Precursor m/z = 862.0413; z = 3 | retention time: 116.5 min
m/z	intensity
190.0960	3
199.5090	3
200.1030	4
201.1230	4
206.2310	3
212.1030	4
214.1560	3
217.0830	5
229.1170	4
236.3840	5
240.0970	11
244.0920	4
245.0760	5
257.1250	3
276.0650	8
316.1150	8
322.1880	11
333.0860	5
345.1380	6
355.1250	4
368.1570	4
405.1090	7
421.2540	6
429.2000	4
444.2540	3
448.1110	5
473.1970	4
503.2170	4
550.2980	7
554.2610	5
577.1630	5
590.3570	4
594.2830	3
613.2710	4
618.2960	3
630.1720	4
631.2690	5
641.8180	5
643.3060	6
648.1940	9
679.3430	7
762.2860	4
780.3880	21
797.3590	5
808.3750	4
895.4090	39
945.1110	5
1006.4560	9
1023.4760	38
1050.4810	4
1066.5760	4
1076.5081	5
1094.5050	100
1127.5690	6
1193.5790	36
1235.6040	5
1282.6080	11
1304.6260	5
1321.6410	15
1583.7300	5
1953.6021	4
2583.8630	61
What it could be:
#1 GDC[+57.0215]DEALSASEQQVAQDTEEVFR	very high
PTMs: carbamidomethylation on C3; Molecular formula: C104H162N30O45S; Monoisotopic mass: 2583.1031 Da; Precursor mass error: -0.4 ppm; Explained intensity: 66%; Bond coverage: 14 of 22; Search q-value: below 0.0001; Measured neutral mass: 2583.102 Da; Residues whose order the peaks leave open: G1-C3, L7-Q12, F22-R23
Peak assignments: 200.1030: internal AQ, 201.1230: internal LS, 217.0830: internal SE, 229.1170: internal EV, 244.0920: internal QD, 245.0760: internal DE, 257.1250: internal QQ, 276.0650: internal DC[+57.0215], 316.1150: internal DEA, 322.1880: y2+, 333.0860: b3+, 345.1380: internal SEQ, 405.1090: internal C[+57.0215]DE, 421.2540: y3+, 429.2000: internal DEAL, 448.1110: b4+, 473.1970: internal SEQQ, 550.2980: y4+, 577.1630: b5+, 630.1720: b6-H2O+, 648.1940: b6+, 679.3430: y5+, 780.3880: y6+, 895.4090: y7+, 1006.4560: y8-NH3+, 1023.4760: y8+, 1076.5081: y9-H2O+, 1094.5050: y9+, 1193.5790: y10+, 1304.6260: y11-NH3+, 1321.6410: y11+

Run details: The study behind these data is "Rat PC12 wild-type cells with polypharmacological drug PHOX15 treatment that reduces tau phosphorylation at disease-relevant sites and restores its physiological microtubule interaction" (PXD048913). The origin of the sample is Rattus norvegicus. The sample was digested using trypsin. Instrument | Q Exactive.